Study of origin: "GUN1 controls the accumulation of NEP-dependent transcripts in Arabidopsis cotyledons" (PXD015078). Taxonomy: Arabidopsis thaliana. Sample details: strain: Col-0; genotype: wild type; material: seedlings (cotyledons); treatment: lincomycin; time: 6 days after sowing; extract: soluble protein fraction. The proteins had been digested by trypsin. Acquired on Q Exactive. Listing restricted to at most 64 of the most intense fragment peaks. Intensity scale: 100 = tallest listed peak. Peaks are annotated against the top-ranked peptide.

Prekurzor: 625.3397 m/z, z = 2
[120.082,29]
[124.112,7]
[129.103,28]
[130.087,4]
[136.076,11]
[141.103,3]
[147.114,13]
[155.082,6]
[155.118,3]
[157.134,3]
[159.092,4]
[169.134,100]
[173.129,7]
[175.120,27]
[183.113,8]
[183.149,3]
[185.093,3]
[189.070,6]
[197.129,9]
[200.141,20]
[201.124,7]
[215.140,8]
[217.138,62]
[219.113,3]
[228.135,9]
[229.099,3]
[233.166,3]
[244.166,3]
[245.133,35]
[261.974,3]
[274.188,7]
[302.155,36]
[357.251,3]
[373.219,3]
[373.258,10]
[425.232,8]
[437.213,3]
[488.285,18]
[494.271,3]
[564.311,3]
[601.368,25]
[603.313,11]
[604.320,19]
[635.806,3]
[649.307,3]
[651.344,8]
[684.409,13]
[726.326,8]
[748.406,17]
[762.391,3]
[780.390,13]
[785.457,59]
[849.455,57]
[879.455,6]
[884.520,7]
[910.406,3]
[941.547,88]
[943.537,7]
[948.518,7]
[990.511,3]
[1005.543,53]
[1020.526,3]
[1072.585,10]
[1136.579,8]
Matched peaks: 175.12 = y1; 217.14 = a2; 245.13 = b2; 274.19 = y2; 302.16 = b3; 373.26 = y3; 425.23 = y7²⁺; 488.29 = y4; 494.27 = y9-H2O²⁺; 601.37 = y5; 649.31 = b6; 684.41 = y6-CH4SO; 748.41 = y6; 762.39 = b7; 785.46 = y7-CH4SO; 849.46 = y7; 884.52 = y8-CH4SO; 941.55 = y9-CH4SO; 948.52 = y8; 1005.54 = y9; 1072.59 = y10-CH4SO; 1136.58 = y10
Peptide: LMGVTM[Oxidation]LDVVR (near certain)
Mods: oxidation on M6
Chemical formula: C53H96N14O16S2
Matched intensity: 58%
Cleavages seen: 10 of 10
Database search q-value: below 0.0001
Residues whose order the peaks leave open: none